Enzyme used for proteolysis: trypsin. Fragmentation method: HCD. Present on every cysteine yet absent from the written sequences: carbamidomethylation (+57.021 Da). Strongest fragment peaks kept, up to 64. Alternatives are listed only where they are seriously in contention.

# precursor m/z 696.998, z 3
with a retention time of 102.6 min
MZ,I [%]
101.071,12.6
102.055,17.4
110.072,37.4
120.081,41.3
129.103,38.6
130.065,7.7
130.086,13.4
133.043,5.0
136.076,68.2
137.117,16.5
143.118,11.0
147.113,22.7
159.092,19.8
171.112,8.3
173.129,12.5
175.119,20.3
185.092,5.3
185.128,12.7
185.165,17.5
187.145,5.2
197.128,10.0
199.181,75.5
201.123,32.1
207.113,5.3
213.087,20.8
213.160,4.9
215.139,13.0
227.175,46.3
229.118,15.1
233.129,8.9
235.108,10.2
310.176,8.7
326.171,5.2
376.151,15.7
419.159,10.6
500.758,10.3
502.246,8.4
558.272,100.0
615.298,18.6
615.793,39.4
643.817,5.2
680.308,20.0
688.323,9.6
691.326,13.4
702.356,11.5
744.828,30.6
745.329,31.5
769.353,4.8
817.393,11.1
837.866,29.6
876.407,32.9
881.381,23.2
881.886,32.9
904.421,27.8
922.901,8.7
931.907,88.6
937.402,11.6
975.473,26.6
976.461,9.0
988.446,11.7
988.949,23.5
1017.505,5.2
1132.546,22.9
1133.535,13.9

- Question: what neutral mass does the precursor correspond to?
  2087.972 Da, obtained as 3 × (m/z − 1.00728).

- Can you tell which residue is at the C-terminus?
  Arginine, symbol R.

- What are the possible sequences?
  ILTSWEEN[Deamidated]DRVQCAGGPR - secure, 99%

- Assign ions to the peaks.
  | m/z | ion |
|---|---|
| 101.071 | immonium Q |
| 102.055 | immonium E |
| 133.043 | immonium C(cam) |
| 159.092 | immonium W |
| 175.119 | y1 |
| 187.145 | internal-LT-CO |
| 197.128 | internal-LT-H2O |
| 199.181 | a2 |
| 215.139 | internal-LT |
| 227.175 | b2 |
| 500.758 | y9++ |
| 558.272 | y10++ |
| 615.793 | y11++ |
| 680.308 | y12++ |
| 691.326 | prec-NH3+++ |
| 744.828 | y13++ |
| 745.329 | y13++ 13C |
| 837.866 | y14++ |
| 881.381 | y15++ |
| 881.886 | y15++ 13C |
| 922.901 | y16-H2O++ |
| 931.907 | y16++ |
| 988.446 | y17++ |
| 988.949 | y17++ 13C |

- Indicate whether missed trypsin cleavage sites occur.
  The number of missed sites is 1: after R10.

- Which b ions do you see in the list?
  b2.

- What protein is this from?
  Serine/threonine-protein phosphatase 6 regulatory subunit 1 (PPP6R1, Q9UPN7), residues 443 to 460.

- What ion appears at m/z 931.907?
  At m/z 931.907: y16++, corresponding to the last 16 residues (TSWEENDRVQCAGGPR), charge 2+.